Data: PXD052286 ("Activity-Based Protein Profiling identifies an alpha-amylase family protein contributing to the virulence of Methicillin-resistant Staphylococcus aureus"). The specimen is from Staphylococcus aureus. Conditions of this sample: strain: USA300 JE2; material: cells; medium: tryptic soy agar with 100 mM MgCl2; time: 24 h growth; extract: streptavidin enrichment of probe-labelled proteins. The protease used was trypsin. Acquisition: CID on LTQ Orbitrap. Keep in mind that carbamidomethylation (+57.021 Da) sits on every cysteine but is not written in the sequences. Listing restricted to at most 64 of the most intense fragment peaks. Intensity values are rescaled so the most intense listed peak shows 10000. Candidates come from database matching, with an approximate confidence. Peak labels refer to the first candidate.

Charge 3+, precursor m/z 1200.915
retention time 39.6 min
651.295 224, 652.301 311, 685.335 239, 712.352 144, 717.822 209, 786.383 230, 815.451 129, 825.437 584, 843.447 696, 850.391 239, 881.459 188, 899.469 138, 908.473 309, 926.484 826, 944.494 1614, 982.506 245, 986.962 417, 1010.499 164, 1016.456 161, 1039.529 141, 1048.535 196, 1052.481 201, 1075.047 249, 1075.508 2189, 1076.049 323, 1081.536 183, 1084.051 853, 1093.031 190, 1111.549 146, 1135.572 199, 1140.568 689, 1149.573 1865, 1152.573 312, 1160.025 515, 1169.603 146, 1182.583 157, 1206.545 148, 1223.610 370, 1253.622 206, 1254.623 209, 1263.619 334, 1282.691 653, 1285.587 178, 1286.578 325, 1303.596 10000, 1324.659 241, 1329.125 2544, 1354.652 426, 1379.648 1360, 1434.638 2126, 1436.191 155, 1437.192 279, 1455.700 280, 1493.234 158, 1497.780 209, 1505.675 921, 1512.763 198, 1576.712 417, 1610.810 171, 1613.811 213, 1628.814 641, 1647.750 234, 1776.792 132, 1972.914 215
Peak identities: 651.295 [y6], 850.391 [y8], 1075.508 [y10], 1206.545 [y11], 1303.596 [y12], 652.301 [y12++], 1434.638 [y13], 717.822 [y13++], 1505.675 [y14], 1576.712 [y15], 1647.750 [y16], 1776.792 [y17], 1972.914 [y19], 986.962 [y19++], 1052.481 [y20++], 1160.025 [y22++], 1329.125 [y25++], 1379.648 [y26++], 1436.191 [y27++], 843.447 [b7], 944.494 [b8], 1169.603 [b10], 1282.691 [b11], 1497.780 [b13], 1628.814 [b14], 1048.535 [b19++], 1084.051 [b20++], 1149.573 [b21++], 1263.619 [b23++], 1285.587 [y12-H2O], 1286.578 [y12-NH3], 712.352 [b6-H2O], 825.437 [b7-H2O], 926.484 [b8-H2O], 1152.573 [b10-NH3], 1610.810 [b14-H2O], 1039.529 [b19-H2O++], 1075.047 [b20-H2O++], 1140.568 [b21-H2O++], 1254.623 [b23-H2O++], 815.451 [a7], 685.335 [int(PQISQM)]
Suggested sequence: EKETEIITPQISQMPVEAAAMPMPQAQSTDSNK [very high]
Mods: none
Protein match: Biotin carboxyl carrier protein of acetyl-CoA carboxylase (accB, A0A0H3JRK8)
Location: 35-67
Measured neutral mass: 3599.723 Da